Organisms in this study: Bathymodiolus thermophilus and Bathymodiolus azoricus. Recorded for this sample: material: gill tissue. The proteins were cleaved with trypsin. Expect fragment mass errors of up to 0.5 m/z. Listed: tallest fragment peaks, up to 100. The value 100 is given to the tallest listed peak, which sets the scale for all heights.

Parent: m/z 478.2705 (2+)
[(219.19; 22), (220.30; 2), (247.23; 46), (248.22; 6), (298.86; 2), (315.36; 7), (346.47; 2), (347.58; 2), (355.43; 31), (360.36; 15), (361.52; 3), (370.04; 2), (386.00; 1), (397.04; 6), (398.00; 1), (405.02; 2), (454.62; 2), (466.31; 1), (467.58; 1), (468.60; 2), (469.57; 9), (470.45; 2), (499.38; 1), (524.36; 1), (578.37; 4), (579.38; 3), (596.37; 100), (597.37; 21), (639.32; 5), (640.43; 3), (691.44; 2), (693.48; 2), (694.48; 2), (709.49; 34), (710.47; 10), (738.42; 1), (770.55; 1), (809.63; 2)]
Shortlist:
1. FVIPTNHK | firm, 98%
Calculated mass: 954.5287 Da | Precursor error: -2.4 ppm | Bond coverage: 2 of 7 | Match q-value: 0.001
Peak labels:
- 219.19: a2
- 247.23: b2
- 298.86: y5^2
- 355.43: y6^2
- 360.36: b3
- 361.52: b3 13C
- 469.57: parent-18^2
- 578.37: y5-18
- 596.37: y5
- 597.37: y5 13C
- 709.49: y6
- 710.47: y6 13C